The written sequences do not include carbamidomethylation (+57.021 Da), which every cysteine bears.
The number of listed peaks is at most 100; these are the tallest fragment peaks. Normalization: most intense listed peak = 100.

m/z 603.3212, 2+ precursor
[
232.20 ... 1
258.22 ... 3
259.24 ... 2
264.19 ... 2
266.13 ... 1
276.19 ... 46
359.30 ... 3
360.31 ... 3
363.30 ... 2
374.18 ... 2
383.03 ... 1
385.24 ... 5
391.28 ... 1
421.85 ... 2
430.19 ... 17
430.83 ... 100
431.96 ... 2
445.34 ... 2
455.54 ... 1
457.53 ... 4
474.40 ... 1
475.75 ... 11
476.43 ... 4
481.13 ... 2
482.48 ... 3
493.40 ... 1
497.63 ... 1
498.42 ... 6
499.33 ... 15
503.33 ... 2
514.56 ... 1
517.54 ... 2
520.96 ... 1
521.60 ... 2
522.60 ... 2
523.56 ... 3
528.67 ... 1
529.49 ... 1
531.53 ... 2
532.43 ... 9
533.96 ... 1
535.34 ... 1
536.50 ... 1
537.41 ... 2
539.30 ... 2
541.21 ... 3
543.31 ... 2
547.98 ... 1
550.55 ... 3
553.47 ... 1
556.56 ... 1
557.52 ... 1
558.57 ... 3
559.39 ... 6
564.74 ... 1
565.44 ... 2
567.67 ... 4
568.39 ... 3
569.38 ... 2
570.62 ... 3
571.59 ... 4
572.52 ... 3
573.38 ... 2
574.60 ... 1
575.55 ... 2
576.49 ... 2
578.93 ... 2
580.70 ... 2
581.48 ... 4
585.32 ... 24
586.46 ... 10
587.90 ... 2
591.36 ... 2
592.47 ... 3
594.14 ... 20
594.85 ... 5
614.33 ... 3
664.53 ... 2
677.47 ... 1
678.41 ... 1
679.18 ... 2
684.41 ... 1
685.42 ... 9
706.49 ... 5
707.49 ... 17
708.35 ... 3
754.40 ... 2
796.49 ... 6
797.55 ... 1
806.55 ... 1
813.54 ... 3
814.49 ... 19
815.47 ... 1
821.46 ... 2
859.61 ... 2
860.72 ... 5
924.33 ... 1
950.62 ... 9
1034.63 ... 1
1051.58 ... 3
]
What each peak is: [(385.24, "y3 +TEK(+8)"), (499.33, "y4 +N"), (614.33, "y5 +D"), (685.42, "y6 +A"), (814.49, "y7 +E"), (950.62, "y8 +K(+8)"), (475.75, "y8++"), (532.43, "y9++ +I"), (592.47, "b6"), (707.49, "b7 +D"), (821.46, "b8 +N"), (1051.58, "b10 +TE"), (796.49, "y7-H2O"), (503.33, "b5-H2O"), (594.14, "parent-H2O++"), (708.35, "b7 isotope"), (797.55, "y7-H2O isotope"), (815.47, "y7 isotope")]
ID: AAIK(+8)EADNTEK(+8) [0.99]
Modifications: a heavy SILAC label on K4 and a heavy SILAC label on K11; Intensity explained: 27%; Backbone bonds with an ion: 8 of 10; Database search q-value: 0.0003; Protein: Pyruvate dehydrogenase E1 component subunit alpha (pdhA, P60089); Taxon: Staphylococcus aureus; Residues the ladder does not order: T9-E10

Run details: The sample analysed here came from Staphylococcus aureus subsp. aureus str. Newman. The protease used was trypsin. Fragmentation type: CID. MS2 resolution: low (0.5 m/z tolerance).